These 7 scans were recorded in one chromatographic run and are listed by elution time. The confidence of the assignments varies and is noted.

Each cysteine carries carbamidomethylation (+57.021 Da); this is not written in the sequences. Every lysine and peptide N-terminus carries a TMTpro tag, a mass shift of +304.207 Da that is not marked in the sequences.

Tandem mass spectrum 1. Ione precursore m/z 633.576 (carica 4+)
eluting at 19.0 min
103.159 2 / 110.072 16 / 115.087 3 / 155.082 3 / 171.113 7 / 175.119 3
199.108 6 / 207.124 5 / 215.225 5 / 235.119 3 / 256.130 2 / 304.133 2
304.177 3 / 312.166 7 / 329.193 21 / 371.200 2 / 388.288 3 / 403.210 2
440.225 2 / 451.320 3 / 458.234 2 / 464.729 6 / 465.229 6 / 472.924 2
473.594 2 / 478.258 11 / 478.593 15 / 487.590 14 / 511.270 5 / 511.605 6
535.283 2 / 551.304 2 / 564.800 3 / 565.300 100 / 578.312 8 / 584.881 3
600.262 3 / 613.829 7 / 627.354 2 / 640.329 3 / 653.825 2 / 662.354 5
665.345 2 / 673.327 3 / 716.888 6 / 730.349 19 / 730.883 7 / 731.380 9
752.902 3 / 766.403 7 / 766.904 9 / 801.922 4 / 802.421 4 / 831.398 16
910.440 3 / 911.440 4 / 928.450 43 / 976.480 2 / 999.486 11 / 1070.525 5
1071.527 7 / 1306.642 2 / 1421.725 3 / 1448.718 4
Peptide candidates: no peptide assigned
Measured neutral mass: 2530.275 Da

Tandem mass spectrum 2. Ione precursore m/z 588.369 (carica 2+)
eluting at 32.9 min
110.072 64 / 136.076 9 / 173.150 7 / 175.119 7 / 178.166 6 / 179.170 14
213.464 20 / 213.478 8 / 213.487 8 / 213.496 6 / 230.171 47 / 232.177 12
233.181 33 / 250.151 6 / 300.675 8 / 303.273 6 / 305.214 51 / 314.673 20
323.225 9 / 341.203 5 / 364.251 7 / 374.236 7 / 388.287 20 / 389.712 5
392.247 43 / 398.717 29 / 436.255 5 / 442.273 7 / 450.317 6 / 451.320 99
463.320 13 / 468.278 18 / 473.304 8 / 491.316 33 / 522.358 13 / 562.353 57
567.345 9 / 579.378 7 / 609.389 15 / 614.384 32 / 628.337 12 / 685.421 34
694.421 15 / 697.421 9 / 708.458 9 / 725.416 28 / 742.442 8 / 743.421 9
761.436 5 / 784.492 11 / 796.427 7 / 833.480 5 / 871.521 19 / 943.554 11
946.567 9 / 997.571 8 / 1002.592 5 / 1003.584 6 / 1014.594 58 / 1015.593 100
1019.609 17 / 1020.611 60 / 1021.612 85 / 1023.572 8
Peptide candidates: unidentified
Measured neutral mass: 1174.723 Da

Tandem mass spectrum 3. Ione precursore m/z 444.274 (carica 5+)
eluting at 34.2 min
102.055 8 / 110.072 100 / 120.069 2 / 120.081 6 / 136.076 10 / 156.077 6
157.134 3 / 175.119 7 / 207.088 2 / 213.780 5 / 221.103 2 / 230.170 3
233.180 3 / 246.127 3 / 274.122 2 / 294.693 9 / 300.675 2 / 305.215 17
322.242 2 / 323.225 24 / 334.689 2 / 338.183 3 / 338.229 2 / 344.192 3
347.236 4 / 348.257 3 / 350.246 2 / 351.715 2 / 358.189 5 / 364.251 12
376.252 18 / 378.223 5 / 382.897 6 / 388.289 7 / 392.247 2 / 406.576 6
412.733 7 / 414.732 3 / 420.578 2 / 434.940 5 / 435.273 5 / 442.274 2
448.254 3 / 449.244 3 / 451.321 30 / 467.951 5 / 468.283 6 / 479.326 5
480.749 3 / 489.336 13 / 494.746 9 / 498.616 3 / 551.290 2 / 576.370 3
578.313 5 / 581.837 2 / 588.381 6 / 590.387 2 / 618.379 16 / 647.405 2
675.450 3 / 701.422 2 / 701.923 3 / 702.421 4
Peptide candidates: unidentified
Measured neutral mass: 2216.334 Da

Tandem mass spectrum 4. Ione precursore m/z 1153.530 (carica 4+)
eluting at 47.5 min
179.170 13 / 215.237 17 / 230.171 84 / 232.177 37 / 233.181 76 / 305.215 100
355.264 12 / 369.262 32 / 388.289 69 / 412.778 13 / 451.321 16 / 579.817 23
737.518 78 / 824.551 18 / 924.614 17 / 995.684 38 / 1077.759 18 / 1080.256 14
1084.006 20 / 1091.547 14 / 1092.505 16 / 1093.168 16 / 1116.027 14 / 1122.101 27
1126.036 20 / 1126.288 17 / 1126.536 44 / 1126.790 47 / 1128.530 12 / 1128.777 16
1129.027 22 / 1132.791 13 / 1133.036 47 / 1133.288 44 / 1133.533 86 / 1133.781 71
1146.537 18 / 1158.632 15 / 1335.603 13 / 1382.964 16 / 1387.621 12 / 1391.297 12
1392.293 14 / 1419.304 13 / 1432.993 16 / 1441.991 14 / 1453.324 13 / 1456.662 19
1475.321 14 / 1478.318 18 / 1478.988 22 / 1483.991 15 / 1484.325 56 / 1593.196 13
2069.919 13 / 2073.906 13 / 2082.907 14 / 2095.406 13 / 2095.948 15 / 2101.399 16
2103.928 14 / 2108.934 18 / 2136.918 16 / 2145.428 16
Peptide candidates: no confident match
Measured neutral mass: 4610.091 Da

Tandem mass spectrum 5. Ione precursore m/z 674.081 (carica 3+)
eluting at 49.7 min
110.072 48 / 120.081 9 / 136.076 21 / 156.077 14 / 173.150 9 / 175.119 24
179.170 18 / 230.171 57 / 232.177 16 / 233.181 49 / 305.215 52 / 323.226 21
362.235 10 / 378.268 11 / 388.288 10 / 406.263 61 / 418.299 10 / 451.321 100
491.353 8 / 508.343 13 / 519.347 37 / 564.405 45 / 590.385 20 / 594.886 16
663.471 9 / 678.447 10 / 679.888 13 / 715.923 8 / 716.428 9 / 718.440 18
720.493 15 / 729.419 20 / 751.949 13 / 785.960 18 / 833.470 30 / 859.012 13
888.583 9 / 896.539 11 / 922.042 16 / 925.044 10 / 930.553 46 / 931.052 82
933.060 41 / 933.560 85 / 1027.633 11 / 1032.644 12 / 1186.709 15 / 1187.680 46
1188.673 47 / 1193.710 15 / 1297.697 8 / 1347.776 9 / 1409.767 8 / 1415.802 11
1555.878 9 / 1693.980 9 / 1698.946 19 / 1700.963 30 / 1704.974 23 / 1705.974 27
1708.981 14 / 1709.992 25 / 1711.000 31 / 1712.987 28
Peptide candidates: no confident match
Measured neutral mass: 2019.221 Da

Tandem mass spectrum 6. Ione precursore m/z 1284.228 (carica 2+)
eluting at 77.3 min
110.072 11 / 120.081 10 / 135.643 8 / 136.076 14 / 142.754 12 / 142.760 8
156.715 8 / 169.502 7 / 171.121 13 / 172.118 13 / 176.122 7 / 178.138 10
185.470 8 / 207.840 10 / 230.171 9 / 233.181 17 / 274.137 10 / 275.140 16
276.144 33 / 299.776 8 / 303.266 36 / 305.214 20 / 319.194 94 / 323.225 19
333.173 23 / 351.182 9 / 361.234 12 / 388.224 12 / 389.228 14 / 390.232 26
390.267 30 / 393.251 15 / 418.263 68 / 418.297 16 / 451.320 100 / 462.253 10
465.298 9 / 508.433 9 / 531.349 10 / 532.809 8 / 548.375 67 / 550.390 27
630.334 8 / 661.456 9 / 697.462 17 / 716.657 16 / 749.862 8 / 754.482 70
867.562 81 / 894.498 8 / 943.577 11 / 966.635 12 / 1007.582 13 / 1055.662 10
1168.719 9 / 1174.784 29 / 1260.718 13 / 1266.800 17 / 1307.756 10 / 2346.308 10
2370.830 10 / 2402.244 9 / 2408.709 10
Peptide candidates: no confident match
Measured neutral mass: 2566.441 Da

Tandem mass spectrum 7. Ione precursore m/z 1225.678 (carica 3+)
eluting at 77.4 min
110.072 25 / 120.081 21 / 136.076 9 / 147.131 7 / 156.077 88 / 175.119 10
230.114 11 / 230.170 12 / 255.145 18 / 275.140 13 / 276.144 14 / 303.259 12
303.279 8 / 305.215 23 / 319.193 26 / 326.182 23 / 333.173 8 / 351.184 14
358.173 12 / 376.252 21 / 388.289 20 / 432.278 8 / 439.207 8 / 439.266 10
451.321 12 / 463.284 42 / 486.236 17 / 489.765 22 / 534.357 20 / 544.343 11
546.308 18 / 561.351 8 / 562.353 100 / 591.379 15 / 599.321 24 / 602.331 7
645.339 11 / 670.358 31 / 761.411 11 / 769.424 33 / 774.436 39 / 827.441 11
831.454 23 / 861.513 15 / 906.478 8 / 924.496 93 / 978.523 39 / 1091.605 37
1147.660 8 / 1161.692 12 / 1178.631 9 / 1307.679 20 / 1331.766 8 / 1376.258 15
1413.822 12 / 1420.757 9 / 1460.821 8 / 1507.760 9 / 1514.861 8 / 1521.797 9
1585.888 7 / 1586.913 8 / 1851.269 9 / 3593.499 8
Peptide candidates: unknown
Measured neutral mass: 3674.012 Da

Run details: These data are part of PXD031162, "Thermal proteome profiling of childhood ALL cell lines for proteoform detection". The sample under study is from Homo sapiens. Conditions of this sample: material: cells; health: childhood B cell precursor acute lymphoblastic leukemia; extract: soluble protein after heat treatment; fraction: 55. The digestion used trypsin. Acquisition: HCD on Q Exactive HF.